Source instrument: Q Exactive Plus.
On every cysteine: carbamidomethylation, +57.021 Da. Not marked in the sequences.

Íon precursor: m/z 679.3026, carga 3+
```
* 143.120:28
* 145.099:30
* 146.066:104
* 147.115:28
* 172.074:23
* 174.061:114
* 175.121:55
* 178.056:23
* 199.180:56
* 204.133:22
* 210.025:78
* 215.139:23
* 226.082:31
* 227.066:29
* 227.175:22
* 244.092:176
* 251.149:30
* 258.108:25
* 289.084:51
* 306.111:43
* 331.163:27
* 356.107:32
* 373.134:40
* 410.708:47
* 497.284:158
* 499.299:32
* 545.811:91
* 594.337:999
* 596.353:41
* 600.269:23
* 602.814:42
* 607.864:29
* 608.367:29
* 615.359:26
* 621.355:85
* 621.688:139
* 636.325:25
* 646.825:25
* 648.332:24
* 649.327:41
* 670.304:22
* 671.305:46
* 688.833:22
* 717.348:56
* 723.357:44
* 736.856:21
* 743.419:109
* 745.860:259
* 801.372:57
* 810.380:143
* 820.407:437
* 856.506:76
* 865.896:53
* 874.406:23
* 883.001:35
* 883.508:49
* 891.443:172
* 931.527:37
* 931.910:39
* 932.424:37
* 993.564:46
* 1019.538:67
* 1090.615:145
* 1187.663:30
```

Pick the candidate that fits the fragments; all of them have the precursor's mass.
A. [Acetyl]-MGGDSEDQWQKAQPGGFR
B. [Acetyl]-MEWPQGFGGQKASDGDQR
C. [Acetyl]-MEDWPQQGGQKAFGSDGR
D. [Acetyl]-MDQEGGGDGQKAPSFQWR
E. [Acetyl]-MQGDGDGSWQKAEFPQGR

Final answer: D, [Acetyl]-MDQEGGGDGQKAPSFQWR.

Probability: 99%
Assignments:
  820.41 y6
  745.86 y14++
  244.09 EGG internal
  891.44 y7
  810.38 y15++
  174.06 b1
  146.07 a1
  1019.54 y8
  801.37 y15-H2O++
  717.35 y13++
  175.12 y1
  865.90 y16-NH3++
  289.08 b2
  410.71 y6++
  723.36 y5
  602.81 y10++
  373.13 DQE internal
  226.08 EGG-H2O internal
  636.33 y4
  874.41 y16++
  172.07 GGG internal
  688.83 y12++
  736.86 y14-H2O++